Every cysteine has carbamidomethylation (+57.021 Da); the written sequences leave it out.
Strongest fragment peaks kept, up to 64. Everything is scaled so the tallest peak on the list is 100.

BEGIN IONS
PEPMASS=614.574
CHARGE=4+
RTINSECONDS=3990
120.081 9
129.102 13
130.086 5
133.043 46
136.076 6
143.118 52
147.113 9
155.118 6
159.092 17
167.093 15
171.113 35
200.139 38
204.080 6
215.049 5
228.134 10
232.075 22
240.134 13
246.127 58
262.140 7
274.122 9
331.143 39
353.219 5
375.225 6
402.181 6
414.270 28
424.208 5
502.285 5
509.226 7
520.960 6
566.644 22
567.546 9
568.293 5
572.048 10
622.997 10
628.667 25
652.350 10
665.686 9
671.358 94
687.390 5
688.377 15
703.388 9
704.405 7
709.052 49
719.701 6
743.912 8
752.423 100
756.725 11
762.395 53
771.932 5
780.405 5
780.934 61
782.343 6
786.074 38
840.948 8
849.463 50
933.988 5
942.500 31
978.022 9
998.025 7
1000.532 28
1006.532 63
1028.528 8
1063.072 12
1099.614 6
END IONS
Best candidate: none found

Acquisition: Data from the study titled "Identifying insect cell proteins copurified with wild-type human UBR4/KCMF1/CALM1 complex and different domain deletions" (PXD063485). The specimen is from Trichoplusia ni. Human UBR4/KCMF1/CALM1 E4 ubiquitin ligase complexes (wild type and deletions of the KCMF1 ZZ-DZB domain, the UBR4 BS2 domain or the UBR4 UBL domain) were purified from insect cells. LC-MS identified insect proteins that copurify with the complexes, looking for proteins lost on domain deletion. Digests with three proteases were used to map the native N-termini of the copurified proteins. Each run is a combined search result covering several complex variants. Recorded for this sample: strain: High Five cells; material: purified recombinant human UBR4/KCMF1/CALM1 complex with copurified insect proteins; extract: HisTrap affinity and size-exclusion purification. Digestion protease: trypsin. MS/MS on Orbitrap Exploris 480, fragmentation by HCD.